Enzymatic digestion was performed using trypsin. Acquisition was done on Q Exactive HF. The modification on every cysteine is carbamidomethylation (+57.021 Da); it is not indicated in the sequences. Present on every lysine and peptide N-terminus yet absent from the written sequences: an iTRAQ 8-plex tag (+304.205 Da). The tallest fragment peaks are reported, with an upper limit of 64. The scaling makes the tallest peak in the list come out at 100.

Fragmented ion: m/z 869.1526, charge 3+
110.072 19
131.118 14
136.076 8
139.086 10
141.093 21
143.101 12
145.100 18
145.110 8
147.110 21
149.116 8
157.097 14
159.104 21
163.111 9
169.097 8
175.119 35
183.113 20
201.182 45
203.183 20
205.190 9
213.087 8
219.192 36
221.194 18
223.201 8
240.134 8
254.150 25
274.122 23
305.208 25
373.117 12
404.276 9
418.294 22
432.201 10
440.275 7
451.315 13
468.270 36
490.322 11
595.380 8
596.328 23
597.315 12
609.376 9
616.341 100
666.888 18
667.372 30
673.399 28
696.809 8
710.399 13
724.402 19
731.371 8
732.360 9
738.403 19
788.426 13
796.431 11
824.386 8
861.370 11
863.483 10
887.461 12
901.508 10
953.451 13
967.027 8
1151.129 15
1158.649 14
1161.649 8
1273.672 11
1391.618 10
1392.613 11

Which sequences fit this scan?
1) IKETHDDSGLIDQTGVIR - 99%

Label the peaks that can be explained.
- 110.072: imm. H
- 175.119: y1
- 418.294: b1
- 490.322: b3^2
- 609.376: b5^2
- 666.888: b6^2
- 673.399: y6
- 724.402: b7^2
- 788.426: y7
- 796.431: b9^2
- 863.483: p-NH3^3
- 901.508: y8
- 967.027: b12^2
- 1158.649: y11
- 1273.672: y12

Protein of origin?
Transcription elongation factor SPT5 (C7M84_000879, A0A423TV89), residues 932 to 949.